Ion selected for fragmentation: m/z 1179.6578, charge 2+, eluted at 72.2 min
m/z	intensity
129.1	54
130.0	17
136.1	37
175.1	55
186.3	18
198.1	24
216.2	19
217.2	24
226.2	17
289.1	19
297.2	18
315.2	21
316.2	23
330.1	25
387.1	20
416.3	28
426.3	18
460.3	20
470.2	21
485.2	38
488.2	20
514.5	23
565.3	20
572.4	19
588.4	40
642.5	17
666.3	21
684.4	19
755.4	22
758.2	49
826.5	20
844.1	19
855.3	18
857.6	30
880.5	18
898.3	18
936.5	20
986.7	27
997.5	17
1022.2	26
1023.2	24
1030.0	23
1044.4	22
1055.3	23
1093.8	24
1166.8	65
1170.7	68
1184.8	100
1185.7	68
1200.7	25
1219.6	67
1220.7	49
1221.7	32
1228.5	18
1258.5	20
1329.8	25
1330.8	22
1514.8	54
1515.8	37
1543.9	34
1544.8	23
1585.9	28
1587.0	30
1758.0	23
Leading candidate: SEVATLTAAGKEVMLVGIGDKIR, probability 99%
Modified residues: none | Monoisotopic mass: 2357.2988 Da | Bonds covered: 13 of 22 | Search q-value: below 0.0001 | Protein: ATP synthase F(1) complex subunit gamma, mitochondrial (ATP5F1C, P36542) | Protein positions: 116-138 | Taxon: Homo sapiens | Measured neutral mass: 2357.301 Da | Order not shown by the fragments: S1-E2, T7-A8, G10-K11, V13-L15, V16-I18, G19-D20, K21-I22
Peak labels: 175.1 = y1; 416.3 = y3; 588.4 = y5; 857.6 = y8; 1200.7 = y11; 1329.8 = y12; 1514.8 = y14; 1585.9 = y15; 1758.0 = y17; 936.5 = y18++; 986.7 = y19++; 1022.2 = y20++; 217.2 = b2; 316.2 = b3; 387.1 = b4; 488.2 = b5; 470.2 = b5-H2O; 755.4 = b8-H2O; 826.5 = b9-H2O; 460.3 = a5; 684.4 = b7-H2O or y6-NH3; 758.2 = y14++ or y7; 1170.7 = p-H2O++; 1330.8 = y12 M+1; 1515.8 = y14 M+1; 1587.0 = y15 M+1

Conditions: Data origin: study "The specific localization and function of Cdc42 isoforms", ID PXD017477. The sample analysed here came from Homo sapiens. Sample conditions: strain: HEK; material: cell lysate; extract: GFP-Trap immunoprecipitation, on-bead trypsin/LysC digest; time: 2 days after transfection. Proteins were subjected to digestion with trypsin. Acquisition: HCD on Orbitrap Fusion. MS2 resolution: low (0.5 m/z tolerance).